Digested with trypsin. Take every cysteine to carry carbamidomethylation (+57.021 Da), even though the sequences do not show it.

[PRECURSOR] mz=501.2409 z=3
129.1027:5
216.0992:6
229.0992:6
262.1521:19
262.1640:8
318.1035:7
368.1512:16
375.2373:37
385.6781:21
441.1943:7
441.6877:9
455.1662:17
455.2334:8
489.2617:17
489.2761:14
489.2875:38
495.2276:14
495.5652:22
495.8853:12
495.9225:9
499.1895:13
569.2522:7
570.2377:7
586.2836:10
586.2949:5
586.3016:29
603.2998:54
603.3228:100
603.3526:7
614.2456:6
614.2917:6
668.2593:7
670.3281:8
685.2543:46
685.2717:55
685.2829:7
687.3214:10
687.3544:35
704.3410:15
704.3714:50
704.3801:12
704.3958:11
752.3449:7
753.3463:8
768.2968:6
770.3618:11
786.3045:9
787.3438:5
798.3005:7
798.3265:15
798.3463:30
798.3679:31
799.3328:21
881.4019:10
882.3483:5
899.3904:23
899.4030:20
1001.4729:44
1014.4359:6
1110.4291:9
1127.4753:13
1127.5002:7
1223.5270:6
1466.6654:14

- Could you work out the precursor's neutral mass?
  That works out to 1500.701 Da: (m/z − 1.00728) × 3.

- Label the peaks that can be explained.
  internal TN at 216.0992 | y2+ at 262.1521 | b3+ at 368.1512 | y3+ at 375.2373 | b8-H2O++ at 441.1943 | y4+ at 489.2761 | precursor-H2O+++ at 495.2276 | precursor-NH3+++ at 495.5652 | b4+ at 499.1895 | b5+ at 570.2377 | y5-NH3+ at 586.2949 | y5+ at 603.3228 | b6+ at 685.2543 | y6-NH3+ at 687.3544 | y6+ at 704.3714 | b7+ at 798.3463 | b8+ at 899.3904 | b10+ at 1127.4753 | b11-NH3+ at 1223.5270

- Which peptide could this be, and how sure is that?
    TEHMADITNNLSR (prob. 99%)